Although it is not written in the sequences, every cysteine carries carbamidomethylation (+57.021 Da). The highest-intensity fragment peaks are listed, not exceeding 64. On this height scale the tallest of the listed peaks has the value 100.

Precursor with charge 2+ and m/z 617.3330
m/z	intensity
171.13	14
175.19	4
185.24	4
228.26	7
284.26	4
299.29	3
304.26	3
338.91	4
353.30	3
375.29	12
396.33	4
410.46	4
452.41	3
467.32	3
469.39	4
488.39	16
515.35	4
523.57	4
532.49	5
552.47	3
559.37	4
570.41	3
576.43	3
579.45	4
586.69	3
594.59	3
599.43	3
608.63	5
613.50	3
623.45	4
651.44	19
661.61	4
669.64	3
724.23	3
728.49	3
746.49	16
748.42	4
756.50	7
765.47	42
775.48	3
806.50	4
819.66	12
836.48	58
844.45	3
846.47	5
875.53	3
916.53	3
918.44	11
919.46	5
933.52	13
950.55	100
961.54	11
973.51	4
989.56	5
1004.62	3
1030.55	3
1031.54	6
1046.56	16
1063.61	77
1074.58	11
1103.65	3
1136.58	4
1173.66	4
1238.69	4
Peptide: AVLNANYLAER [near certain]
Calculated mass: 1232.6513 Da; Error: +0.1 ppm; Bond coverage: 9 of 10
Assigned peaks:
950.55 y8
1063.61 y9
836.48 y7
765.47 y6
651.44 y5
746.49 b7
488.39 y4
1046.56 y9-NH3
171.13 b2
933.52 y8-NH3
375.29 y3
532.49 y9++
469.39 b5
175.19 y1
284.26 b3
748.42 y6-NH3
304.26 y2
728.49 b7-H2O
452.41 b5-NH3

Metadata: Sample conditions: run type: fraction series; organism: Candidatus Nanohaloarchaeum antarcticus with Halorubrum lacusprofundi (enrichment co-culture); material: cells (whole cell protein extract); extract: SDS-PAGE gel slice, in-gel trypsin digest; fraction: gel slice 52-95 kDa. Digested with trypsin. Instrument: Orbitrap Fusion Lumos. Fragment tolerance: 0.5 m/z.